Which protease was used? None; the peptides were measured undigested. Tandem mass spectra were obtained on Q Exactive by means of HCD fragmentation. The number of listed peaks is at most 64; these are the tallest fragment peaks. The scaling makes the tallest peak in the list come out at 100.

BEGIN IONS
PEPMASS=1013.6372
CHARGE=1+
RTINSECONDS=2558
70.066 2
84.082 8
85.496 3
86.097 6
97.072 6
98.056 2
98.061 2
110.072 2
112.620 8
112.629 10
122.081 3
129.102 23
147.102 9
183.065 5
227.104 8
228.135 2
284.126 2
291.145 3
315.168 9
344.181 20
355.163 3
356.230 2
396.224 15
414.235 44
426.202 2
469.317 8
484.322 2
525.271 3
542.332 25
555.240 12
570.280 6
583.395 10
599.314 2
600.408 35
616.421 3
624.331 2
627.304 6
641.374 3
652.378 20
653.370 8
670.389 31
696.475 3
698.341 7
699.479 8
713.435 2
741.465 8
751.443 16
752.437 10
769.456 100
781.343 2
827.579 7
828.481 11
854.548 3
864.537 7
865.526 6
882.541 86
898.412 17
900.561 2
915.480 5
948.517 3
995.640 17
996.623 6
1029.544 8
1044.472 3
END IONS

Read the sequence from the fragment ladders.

The precursor sits at m/z 1013.6372 with charge 1+, so the neutral mass is 1012.630 Da.

y fragments, read from the C-terminus, starting with one water and one proton (19.018):
y 600.408: +581.390 = an unresolved gap
y 699.479: +99.071 = V
y 827.579: +128.100 = K
Last y ion to MH+: 186.06 = maybe A + D, or E + G; order not shown

b series, N-terminal residue first, counted from a proton (1.007):
b 315.168: +314.161 = maybe K + W; order not shown
b 414.235: +99.067 = V
b 542.332: +128.097 = K
b 670.389: +128.057 = Q
b 769.456: +99.067 = V
b 882.541: +113.085 = L/I
From the final b ion to the full peptide (MH+, water subtracted): 113.09 = L/I

Partial sequence: <gap 186.06>KVKQVLL. Each L may be isoleucine.

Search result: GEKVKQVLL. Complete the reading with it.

186.06 = GE (calculated 186.064)
The peptide's calculated mass is 1012.628 Da.

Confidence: very strong
Ion assignments:
600.408 y5
699.479 y6
827.579 y7
315.168 b3
414.235 b4
542.332 b5
670.389 b6
769.456 b7
882.541 b8
396.224 b4-H2O
652.378 b6-H2O
653.370 b6-NH3
751.443 b7-H2O
752.437 b7-NH3
864.537 b8-H2O
865.526 b8-NH3
741.465 a7
854.548 a8
995.640 p-H2O
996.623 p-NH3
228.135 internal-QV
356.230 internal-VKQ
469.317 internal-KQVL
484.322 internal-KVKQ
84.082 immonium K-NH3
86.097 immonium L/I